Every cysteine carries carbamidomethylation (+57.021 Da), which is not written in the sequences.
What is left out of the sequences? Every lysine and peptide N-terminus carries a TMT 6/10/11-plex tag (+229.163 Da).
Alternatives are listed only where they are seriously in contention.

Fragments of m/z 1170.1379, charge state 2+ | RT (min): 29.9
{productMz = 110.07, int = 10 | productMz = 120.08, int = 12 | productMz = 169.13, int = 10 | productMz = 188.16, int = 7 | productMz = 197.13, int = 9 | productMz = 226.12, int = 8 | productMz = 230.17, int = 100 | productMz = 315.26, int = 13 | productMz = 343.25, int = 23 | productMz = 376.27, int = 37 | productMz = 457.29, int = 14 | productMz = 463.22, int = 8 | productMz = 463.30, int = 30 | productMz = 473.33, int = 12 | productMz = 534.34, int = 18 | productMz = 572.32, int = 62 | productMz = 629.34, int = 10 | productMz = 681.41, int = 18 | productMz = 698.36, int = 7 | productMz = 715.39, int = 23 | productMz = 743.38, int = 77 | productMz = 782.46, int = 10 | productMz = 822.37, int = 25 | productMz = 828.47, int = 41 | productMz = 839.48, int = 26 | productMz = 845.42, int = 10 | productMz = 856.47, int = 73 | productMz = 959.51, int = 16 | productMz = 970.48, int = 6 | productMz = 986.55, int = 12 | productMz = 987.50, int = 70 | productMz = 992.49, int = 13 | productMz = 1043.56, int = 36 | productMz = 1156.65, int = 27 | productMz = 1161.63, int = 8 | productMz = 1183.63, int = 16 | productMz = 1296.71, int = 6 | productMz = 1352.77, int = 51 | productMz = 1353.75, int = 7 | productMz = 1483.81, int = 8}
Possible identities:
- LNDGNLMPVLGFGTFASK	secure, 99%
Modified residues: only the fixed ones
Molecular formula: C101[13C]8H173N23[15N]2O29S
Monoisotopic mass: 2338.2761 Da
Mass error: -6.3 ppm
Explained intensity: 89%
Bond coverage: 16 of 17
Stretches of unproven order: P8-V9
Explained peaks: 376.27: y1, 463.30: y2, 534.34: y3, 681.41: y4, 782.46: y5, 839.48: y6, 986.55: y7, 1043.56: y8, 1156.65: y9, 1352.77: y11, 1483.81: y12, 343.25: b1, 457.29: b2, 572.32: b3, 629.34: b4, 743.38: b5, 856.47: b6, 987.50: b7, 1183.63: b9, 1296.71: b10, 970.48: b7-17, 315.26: a1, 715.39: a5, 828.47: a6, 959.51: a7, 1161.63: prec-17(2+), 169.13: PV-28 internal, 197.13: PV internal, 120.08: immonium F, 230.17: whole tag

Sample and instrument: Proteolysis was carried out with trypsin. Fragmentation was done with HCD.